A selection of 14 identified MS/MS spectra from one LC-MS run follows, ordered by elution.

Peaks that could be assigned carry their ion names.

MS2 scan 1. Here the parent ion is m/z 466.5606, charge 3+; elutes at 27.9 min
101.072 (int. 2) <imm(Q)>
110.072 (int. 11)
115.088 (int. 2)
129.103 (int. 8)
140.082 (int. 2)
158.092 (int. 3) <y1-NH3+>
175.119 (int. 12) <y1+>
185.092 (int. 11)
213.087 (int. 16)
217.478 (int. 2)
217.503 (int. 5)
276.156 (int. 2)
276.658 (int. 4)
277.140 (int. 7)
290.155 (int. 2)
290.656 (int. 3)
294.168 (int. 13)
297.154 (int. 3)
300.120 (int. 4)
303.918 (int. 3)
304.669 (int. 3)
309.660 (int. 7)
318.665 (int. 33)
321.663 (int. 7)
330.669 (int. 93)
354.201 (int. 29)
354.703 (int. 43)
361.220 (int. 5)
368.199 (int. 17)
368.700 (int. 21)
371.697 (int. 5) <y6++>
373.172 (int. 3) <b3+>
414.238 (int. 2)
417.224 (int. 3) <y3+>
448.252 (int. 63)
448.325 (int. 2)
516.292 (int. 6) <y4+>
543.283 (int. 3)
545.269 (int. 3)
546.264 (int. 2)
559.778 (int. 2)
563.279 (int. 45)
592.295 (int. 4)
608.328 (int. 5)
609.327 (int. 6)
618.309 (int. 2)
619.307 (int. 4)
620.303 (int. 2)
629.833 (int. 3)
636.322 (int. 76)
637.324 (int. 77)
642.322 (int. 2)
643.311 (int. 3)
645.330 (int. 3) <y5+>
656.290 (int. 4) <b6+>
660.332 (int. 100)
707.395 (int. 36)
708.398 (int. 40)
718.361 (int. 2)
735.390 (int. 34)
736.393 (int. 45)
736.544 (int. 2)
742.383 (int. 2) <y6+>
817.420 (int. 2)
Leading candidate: KEDPADPEVNQR, 90%
Protein's organism: Mus musculus
Neutral mass: 1396.660 Da
Residues whose order the peaks leave open: K1-D3, P4-D6, N10-Q11
Looks chimeric with: HRPSTGVPDSSVR, charge 3, m/z 465.58; its peaks: 294.168 b2+ | 361.220 y3+ | 448.252 y4+ | 563.279 y5+ | 636.322 b6+ | 660.332 y6+ | 735.390 b7+

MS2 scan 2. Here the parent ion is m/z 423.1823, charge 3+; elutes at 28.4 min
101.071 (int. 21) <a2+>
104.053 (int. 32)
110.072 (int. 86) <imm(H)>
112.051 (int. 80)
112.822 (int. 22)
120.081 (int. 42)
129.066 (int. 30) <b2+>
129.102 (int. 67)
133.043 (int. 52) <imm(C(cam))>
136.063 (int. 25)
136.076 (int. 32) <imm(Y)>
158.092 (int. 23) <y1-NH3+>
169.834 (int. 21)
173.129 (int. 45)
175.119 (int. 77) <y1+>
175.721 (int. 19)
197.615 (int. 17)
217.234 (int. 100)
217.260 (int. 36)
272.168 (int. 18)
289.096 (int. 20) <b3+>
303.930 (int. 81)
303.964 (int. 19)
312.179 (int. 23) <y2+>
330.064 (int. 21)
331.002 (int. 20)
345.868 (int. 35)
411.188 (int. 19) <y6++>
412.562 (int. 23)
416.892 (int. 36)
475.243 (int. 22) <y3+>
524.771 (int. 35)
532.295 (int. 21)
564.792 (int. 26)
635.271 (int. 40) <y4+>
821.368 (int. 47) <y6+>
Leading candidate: AGC[Carbamidomethyl]SASVC[Carbamidomethyl]YHR, 99%
Protein's organism: Mus musculus
Neutral mass: 1266.525 Da
Residues whose order the peaks leave open: A1-G2, S4-A5, S6-V7

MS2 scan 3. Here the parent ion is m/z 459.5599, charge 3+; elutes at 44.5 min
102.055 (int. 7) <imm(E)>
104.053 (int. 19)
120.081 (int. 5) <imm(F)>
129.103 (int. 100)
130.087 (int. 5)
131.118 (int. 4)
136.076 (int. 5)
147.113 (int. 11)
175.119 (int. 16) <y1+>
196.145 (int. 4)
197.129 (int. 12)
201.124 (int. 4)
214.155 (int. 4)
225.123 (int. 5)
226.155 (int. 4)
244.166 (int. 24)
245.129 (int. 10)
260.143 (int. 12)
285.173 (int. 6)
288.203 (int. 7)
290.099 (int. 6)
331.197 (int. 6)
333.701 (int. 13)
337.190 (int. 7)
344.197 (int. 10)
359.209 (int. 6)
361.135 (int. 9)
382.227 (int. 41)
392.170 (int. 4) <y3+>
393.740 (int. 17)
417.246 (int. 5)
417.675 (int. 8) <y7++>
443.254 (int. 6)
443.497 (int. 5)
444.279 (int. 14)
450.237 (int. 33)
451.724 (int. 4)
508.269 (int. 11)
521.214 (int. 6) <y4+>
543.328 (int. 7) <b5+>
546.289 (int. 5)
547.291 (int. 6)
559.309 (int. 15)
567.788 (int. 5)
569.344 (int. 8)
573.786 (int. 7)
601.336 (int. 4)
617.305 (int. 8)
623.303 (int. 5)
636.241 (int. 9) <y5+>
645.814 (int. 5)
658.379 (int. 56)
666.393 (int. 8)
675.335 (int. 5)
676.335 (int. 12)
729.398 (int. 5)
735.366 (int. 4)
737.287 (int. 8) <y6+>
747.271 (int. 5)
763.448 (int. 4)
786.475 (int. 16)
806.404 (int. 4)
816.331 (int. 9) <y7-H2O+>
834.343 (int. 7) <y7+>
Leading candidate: KAPFVPTDEC[Carbamidomethyl]GR, 90%
Neutral mass: 1375.658 Da
Residues whose order the peaks leave open: K1-V5, C10-G11

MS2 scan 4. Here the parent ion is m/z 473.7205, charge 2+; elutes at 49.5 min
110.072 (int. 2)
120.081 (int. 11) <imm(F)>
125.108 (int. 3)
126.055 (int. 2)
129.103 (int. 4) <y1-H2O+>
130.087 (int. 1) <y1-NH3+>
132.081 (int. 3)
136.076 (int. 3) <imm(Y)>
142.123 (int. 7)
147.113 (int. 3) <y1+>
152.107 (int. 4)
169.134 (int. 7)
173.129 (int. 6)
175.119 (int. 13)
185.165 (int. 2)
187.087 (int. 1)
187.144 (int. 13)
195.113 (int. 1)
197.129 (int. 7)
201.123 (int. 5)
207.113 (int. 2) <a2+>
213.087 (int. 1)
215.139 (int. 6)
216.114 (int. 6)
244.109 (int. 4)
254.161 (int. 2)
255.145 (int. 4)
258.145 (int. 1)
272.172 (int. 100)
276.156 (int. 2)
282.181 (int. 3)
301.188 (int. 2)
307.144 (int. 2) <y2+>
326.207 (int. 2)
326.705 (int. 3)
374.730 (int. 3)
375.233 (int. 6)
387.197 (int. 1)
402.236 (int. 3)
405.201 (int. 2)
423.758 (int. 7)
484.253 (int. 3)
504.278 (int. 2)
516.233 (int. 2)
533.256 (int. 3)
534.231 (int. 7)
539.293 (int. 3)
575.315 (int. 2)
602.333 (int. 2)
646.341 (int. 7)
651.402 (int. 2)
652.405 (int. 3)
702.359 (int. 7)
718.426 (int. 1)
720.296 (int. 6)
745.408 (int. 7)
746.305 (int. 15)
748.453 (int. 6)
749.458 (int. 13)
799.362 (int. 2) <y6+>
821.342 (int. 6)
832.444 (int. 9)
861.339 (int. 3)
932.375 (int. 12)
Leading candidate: FSEYLC[Carbamidomethyl]K, 90%
Protein's organism: Mus musculus
Neutral mass: 945.426 Da
Residues whose order the peaks leave open: S2-L5
Looks chimeric with: ISVLQEEK, charge 2, m/z 473.27; its peaks: 201.123 b2+ | 276.156 y2+ | 405.201 y3+ | 533.256 y4+ | 646.341 y5+ | 745.408 y6+ | 832.444 y7+

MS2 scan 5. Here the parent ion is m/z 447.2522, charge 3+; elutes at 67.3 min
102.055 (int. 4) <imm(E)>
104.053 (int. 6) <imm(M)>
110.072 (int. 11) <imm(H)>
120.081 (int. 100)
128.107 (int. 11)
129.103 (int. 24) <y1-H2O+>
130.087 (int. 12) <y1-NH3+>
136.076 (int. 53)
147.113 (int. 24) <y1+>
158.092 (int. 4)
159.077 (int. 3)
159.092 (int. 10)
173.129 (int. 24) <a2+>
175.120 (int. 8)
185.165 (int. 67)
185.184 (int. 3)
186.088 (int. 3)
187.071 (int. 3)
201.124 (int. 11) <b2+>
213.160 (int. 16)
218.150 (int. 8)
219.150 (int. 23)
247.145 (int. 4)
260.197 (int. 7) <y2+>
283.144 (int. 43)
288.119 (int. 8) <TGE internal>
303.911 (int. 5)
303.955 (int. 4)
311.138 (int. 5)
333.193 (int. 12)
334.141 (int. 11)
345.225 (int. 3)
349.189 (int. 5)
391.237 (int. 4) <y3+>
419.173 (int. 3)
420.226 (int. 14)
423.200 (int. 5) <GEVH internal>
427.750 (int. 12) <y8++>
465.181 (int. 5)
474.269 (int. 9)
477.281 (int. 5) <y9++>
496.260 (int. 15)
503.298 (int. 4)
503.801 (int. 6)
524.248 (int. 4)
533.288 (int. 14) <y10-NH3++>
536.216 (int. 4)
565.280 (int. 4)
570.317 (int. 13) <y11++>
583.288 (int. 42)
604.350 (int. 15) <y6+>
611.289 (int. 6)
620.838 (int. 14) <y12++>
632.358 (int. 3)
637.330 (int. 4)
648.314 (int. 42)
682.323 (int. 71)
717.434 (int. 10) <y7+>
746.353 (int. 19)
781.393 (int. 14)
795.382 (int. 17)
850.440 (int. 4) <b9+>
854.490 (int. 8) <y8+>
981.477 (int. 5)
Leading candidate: VTGEVHIGGVMLK, 99%
Protein's organism: Mus musculus
Neutral mass: 1338.735 Da
Residues whose order the peaks leave open: G3-E4
Looks chimeric with: LVADFMAK, charge 2, m/z 447.74; its peaks: 213.160 b2+ | 218.150 y2+ | 349.189 y3+ | 496.260 y4+ | 611.289 y5+ | 682.323 y6+ | 781.393 y7+

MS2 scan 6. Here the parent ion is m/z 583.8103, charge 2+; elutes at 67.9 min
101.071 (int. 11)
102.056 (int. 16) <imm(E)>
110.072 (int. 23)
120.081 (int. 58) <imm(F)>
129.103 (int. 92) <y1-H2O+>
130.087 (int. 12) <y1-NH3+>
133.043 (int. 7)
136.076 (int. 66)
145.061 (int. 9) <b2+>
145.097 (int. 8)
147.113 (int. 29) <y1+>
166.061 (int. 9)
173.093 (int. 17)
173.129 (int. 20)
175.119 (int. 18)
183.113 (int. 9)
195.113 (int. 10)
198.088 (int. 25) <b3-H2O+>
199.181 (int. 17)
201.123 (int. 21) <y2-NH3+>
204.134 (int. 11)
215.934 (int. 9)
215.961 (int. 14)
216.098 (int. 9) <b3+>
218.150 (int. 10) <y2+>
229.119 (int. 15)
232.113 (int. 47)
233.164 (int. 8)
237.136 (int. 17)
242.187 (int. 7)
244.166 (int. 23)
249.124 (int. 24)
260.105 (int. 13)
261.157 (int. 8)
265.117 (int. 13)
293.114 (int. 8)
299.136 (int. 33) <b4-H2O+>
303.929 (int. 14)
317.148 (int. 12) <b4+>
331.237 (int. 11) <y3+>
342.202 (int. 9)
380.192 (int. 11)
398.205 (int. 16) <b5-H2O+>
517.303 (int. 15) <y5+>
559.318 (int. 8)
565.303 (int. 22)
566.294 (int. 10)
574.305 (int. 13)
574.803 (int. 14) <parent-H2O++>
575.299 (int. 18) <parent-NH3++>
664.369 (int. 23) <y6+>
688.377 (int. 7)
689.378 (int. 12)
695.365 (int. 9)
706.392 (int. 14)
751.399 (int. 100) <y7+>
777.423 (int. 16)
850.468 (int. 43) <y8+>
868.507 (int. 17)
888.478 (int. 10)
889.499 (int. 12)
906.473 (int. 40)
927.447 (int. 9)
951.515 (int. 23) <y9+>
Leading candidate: GSATVSFGELAK, 90%
Protein's organism: Mus musculus
Neutral mass: 1165.606 Da
Residues whose order the peaks leave open: G1-S2, G8-E9

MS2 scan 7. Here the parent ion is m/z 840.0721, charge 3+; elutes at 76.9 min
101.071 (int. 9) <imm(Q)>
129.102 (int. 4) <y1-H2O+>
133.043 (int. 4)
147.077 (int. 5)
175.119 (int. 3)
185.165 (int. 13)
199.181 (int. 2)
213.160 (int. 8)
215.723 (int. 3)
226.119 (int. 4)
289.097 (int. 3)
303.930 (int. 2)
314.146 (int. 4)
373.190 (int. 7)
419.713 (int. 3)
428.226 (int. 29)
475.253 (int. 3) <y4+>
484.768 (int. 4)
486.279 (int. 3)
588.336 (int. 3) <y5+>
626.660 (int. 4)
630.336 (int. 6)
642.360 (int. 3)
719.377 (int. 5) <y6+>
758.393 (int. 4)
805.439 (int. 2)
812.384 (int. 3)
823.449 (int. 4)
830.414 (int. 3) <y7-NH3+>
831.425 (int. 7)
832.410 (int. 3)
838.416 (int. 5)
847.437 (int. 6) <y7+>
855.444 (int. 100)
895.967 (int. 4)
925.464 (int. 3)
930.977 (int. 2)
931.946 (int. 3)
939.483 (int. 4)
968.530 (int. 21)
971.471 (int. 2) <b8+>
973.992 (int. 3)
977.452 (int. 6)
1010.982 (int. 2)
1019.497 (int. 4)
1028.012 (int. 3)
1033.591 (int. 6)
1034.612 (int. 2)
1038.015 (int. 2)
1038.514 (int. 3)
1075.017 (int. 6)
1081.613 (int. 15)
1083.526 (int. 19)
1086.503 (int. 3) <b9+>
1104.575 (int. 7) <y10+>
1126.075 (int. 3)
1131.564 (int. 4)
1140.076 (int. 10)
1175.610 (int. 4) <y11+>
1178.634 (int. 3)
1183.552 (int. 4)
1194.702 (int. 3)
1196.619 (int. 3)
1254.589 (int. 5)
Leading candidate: VKDQEEELDEQAGSIQMLEQAK, 90%
Protein's organism: Mus musculus
Neutral mass: 2517.194 Da
Residues whose order the peaks leave open: V1-L8, E10-Q11, G13-I15, E19-K22
Looks chimeric with: VIC[Carbamidomethyl]ILSHPIKNTNDANSC[Carbamidomethyl]QIIIPQNQVNR, charge 4, m/z 840.69; its peaks: 175.119 y1+ | 213.160 b2+ | 373.190 b3+ | 486.279 b4+ | 630.336 y5+ | 758.393 y6+ | 823.449 b7+ | 855.444 y7+ | 968.530 y8+ | 1033.591 b9+ | 1081.613 y9+ | 1194.702 y10+

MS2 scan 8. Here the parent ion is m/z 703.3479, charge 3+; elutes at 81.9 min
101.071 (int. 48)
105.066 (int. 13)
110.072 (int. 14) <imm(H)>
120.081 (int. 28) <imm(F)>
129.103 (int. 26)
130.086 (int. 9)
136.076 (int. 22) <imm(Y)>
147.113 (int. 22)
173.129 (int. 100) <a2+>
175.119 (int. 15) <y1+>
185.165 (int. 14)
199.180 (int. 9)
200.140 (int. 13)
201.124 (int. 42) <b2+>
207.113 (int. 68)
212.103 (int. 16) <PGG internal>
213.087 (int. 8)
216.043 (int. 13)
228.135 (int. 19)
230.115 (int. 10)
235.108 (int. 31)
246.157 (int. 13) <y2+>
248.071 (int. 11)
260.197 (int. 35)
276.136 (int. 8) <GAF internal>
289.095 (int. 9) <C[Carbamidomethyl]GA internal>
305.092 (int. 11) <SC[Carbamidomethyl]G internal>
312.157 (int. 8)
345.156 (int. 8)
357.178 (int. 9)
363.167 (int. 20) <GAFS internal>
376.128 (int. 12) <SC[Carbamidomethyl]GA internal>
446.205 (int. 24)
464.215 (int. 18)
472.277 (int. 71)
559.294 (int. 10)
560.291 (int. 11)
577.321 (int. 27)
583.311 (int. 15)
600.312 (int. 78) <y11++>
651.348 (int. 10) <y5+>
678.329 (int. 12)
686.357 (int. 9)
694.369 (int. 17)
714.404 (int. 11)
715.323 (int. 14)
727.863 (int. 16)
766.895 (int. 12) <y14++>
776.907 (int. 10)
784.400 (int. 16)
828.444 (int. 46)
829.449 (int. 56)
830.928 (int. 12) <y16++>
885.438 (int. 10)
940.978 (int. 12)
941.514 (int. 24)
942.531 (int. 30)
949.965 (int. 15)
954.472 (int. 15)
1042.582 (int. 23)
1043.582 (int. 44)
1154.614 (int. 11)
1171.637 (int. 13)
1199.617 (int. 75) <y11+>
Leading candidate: SISC[Carbamidomethyl]GAFSVPGGHSLYLEAR, 90%
Protein's organism: Mus musculus
Neutral mass: 2107.022 Da
Residues whose order the peaks leave open: S1-I2, S3-C4, G5-A6, F7-V9, P10-L15, Y16-E18

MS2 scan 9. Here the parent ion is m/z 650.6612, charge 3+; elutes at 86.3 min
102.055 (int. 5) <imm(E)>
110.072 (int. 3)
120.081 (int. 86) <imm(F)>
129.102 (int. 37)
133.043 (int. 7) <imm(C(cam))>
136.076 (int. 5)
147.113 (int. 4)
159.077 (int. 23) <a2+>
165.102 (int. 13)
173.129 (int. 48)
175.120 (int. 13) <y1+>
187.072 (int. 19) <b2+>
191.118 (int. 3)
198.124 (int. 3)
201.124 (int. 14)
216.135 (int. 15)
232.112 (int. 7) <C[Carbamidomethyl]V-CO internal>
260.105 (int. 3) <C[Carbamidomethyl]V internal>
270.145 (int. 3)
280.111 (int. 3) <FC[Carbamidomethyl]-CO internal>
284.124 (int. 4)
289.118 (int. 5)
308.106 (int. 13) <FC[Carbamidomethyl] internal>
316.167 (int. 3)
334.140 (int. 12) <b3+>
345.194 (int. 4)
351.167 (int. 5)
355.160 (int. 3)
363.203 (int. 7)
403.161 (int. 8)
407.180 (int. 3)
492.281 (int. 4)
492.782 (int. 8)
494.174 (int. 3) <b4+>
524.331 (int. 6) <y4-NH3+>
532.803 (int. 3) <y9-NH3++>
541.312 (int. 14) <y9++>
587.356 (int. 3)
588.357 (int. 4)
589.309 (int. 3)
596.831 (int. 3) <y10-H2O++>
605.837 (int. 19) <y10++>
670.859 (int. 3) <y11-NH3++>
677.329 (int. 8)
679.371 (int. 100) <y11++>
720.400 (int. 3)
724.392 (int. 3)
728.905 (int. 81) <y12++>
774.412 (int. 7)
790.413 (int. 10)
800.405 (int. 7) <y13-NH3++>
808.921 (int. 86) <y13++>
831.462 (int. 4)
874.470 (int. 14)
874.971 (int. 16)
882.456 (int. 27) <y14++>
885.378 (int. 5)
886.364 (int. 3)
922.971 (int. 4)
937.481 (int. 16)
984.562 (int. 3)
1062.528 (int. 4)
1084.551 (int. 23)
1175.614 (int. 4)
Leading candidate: DAFC[Carbamidomethyl]VFEQNQGLPLRR, 90%
Protein's organism: Mus musculus
Neutral mass: 1948.962 Da
Residues whose order the peaks leave open: D1-A2, Q8-R15
Looks chimeric with: SKFFIEEMIR, charge 2, m/z 650.34; its peaks: 216.135 b2+ | 363.203 b3+ | 677.329 y5+ | 790.413 y6+ | 937.481 y7+ | 1084.551 y8+

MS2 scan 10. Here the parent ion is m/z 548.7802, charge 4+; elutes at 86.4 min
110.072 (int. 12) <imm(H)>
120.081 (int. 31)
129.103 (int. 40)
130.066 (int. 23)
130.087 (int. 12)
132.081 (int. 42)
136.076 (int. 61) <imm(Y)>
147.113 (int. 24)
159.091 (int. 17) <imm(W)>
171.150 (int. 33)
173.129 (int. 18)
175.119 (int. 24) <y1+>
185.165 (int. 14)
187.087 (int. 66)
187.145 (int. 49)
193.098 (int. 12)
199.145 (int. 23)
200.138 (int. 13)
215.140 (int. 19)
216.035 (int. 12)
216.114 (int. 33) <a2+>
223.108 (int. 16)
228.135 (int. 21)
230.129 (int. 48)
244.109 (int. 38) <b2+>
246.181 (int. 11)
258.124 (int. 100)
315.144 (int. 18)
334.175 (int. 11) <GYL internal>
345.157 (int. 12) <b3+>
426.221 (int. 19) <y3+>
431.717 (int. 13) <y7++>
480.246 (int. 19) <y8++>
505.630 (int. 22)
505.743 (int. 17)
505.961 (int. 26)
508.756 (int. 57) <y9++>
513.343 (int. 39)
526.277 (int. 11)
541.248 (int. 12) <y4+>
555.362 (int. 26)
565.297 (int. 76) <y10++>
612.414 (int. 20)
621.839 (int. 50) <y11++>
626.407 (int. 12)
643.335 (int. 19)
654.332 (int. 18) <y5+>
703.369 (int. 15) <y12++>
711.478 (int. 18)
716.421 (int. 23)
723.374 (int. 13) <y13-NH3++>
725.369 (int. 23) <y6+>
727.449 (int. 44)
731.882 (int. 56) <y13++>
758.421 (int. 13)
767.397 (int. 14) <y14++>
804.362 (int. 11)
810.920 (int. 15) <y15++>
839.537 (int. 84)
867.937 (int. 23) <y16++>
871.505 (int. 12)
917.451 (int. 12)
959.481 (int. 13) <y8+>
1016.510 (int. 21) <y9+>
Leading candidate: GWTLNSAGYLLGPHAIDNHR, 99%
Protein's organism: Mus musculus
Neutral mass: 2191.092 Da
Residues whose order the peaks leave open: G1-W2, N18-H19

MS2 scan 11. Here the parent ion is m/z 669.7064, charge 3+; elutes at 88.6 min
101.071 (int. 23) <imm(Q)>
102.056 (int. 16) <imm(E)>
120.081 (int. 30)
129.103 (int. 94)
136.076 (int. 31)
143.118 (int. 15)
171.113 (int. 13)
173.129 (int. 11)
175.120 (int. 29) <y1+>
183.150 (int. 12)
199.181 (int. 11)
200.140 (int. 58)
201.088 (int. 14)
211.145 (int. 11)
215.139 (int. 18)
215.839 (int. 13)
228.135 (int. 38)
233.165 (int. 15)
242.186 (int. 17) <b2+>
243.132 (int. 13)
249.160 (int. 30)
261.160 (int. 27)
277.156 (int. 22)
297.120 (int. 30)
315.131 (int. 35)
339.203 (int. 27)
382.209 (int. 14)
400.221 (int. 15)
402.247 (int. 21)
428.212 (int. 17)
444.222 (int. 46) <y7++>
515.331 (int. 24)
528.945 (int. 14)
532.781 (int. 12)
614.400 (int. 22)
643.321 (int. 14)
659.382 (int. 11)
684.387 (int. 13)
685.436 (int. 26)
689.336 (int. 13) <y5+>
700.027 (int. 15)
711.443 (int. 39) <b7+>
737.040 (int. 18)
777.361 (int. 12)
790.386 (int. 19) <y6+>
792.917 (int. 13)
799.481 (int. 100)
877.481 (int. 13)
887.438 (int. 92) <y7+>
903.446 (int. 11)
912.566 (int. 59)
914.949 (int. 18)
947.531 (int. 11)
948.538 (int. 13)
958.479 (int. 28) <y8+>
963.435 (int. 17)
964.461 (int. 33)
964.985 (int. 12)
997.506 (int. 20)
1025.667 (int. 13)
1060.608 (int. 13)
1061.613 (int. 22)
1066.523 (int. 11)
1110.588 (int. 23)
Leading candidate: LKEVAGIPLQAPTVDNWR, 90%
Protein's organism: Mus musculus
Neutral mass: 2006.097 Da
Residues whose order the peaks leave open: L1-K2, E3-I7, P8-Q10, V14-W17

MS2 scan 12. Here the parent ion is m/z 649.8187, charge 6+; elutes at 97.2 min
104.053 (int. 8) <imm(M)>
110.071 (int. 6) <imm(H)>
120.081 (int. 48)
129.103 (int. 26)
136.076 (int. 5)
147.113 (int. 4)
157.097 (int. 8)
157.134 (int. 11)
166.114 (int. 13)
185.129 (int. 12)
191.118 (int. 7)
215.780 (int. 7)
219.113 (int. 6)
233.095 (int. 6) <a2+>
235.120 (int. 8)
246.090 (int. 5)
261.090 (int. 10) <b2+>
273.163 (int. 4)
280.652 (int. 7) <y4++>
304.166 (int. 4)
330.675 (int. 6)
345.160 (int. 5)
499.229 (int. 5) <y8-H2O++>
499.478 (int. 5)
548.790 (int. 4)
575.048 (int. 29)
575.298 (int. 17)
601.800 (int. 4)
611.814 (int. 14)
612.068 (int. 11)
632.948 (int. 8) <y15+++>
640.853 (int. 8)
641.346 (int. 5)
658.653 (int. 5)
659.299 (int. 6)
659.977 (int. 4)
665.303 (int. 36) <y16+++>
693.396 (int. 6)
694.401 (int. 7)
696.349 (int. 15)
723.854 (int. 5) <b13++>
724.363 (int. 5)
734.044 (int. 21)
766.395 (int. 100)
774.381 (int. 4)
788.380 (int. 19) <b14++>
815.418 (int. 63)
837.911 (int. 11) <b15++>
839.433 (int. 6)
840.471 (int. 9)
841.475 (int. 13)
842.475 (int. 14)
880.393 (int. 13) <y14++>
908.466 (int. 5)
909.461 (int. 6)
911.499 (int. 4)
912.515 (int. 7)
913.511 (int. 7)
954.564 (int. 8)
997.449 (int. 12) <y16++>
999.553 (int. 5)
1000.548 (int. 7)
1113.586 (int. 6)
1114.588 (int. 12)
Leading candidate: MEIVDHALHALTDEVIIPHSGWEREPNEDC[Carbamidomethyl]KPR, 90%
Neutral mass: 3892.869 Da
Residues whose order the peaks leave open: M1-E2, I3-D13, S20-D29, C30-R33

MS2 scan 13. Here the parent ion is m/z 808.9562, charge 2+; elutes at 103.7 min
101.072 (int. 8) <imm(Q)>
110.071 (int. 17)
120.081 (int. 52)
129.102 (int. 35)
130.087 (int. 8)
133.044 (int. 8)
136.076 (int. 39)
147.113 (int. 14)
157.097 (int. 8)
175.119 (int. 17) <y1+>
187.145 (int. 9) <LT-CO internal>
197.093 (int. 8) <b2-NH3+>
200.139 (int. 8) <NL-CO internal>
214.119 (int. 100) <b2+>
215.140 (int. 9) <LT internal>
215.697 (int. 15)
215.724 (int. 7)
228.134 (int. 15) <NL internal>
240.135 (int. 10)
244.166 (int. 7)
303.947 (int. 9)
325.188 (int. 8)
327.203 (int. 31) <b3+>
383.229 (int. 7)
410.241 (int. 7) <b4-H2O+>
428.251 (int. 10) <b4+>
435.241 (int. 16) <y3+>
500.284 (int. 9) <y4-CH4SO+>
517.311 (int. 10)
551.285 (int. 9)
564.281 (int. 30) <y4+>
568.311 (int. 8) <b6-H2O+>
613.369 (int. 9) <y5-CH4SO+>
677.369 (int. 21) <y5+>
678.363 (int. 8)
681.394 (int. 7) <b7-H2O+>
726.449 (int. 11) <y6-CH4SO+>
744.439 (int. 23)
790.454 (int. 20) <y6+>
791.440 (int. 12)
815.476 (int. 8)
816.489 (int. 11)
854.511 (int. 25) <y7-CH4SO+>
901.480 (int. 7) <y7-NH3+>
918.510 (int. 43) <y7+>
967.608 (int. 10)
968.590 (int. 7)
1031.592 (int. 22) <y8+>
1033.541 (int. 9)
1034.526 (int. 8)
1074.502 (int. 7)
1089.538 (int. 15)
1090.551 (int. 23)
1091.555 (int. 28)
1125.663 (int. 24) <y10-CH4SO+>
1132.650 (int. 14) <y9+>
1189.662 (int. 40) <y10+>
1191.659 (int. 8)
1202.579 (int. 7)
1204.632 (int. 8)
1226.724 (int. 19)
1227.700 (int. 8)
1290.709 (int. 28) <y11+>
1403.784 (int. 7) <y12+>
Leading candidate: VNLTGTIQLLEIM[Oxidation]R, 99%
Protein's organism: Mus musculus
Neutral mass: 1615.898 Da
Residues whose order the peaks leave open: V1-N2, I12-M13

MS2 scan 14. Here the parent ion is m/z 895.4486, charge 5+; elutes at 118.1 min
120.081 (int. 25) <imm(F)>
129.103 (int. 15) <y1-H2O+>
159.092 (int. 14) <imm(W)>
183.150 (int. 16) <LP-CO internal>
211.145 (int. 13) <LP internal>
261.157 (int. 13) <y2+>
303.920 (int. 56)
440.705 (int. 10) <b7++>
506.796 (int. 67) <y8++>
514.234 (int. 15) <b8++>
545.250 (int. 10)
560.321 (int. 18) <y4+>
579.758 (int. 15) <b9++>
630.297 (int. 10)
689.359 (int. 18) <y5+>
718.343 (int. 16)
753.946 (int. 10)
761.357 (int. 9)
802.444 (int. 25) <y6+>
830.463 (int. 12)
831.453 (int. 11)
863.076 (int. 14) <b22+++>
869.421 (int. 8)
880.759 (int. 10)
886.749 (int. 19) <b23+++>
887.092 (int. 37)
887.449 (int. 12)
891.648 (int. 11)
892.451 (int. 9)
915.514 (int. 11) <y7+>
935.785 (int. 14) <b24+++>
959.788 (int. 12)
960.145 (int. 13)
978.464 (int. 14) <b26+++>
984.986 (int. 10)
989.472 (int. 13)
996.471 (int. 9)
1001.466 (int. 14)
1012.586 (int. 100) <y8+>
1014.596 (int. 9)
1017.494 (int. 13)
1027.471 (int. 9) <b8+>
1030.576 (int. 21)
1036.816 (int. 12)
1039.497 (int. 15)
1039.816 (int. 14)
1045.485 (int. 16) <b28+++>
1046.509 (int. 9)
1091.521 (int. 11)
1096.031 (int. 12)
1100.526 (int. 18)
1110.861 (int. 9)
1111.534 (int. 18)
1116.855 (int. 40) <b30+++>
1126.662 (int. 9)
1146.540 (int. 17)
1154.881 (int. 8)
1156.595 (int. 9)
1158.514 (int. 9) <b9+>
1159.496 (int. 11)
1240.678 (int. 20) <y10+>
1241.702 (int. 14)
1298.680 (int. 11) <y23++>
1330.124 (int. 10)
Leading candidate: ELSHHEFFMPGLVDTHIHAPQYAFAGSNVDLPLLEWLNK, 90%
Neutral mass: 4472.207 Da
Residues whose order the peaks leave open: E1-F7, P10-H16, I17-Y22, A25-G26, S27-N28, W36-L37, N38-K39

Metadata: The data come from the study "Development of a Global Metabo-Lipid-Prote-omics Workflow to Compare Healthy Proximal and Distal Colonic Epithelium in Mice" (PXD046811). Biological source: Mus musculus. Conditions of this sample: genotype: wild type; health: healthy. Proteins were proteolysed with trypsin. Tandem mass spectra were obtained on Q Exactive HF-X by means of HCD fragmentation.